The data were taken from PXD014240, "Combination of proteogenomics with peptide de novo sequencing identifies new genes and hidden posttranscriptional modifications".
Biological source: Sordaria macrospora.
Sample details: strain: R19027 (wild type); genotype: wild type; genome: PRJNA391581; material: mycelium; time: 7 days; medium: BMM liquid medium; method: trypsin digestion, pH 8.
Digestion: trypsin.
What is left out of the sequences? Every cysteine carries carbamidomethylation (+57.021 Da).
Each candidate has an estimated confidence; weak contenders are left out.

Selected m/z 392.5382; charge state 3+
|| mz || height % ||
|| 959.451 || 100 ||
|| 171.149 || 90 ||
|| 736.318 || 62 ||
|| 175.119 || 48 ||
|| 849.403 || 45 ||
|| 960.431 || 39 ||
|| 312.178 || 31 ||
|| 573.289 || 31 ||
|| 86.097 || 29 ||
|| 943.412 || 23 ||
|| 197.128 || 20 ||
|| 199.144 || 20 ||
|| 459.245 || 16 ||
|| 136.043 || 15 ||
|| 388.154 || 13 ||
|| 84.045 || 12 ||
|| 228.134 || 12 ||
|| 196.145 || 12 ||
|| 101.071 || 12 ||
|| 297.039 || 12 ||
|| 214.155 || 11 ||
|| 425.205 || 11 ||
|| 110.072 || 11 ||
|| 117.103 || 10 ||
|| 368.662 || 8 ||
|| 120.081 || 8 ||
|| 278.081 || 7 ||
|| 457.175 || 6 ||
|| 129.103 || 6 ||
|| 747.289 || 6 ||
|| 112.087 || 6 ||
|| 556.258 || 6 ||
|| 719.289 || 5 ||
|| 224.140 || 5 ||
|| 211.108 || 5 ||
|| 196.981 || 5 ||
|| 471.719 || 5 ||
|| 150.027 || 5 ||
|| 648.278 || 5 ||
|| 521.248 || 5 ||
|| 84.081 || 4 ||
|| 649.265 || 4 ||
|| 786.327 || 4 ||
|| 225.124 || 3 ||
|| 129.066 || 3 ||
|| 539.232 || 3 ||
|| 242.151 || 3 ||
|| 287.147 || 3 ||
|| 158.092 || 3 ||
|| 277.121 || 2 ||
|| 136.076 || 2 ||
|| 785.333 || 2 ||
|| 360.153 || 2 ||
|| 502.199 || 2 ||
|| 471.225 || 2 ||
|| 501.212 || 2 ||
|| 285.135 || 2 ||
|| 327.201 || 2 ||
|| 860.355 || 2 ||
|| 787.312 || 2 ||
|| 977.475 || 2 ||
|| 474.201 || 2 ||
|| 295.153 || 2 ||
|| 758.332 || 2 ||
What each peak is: imm. Q-NH3 84.045 | imm. L/I 86.097 | imm. Q 101.071 | imm. H 110.072 | imm. R-NH3 112.087 | imm. F 120.081 | y1-NH3 158.092 | a2 171.149 | y1 175.119 | b2 199.144 | internal QL-CO 214.155 | internal VQ 228.134 | internal QL 242.151 | internal LM[Dioxidation] 277.121 | internal M[Dioxidation]N 278.081 | internal FH 285.135 | y4^2 287.147 | y2-NH3 295.153 | y2 312.178 | b3 327.201 | y5-NH3^2 360.153 | y5^2 368.662 | y6^2 425.205 | y3 459.245 | y4-NH3 556.258 | y4 573.289 | y5-NH3 719.289 | y5 736.318 | y6 849.403 | y7-NH3 960.431
Call: VVQLM[Dioxidation]NFHR
Confidence: strong, 90%
Alternative assignments: none
Modified residues: dioxidation on M5 | Calculated monoisotopic mass: 1174.5917 Da | Share of listed intensity explained: 64% | Protein match: Inositol hexakisphosphate and diphosphoinositol-pentakisphosphate kinase (SMACR_07378, A0A8S8ZM47) | Position in protein: 1242-1250 | Measured neutral mass: 1174.593 Da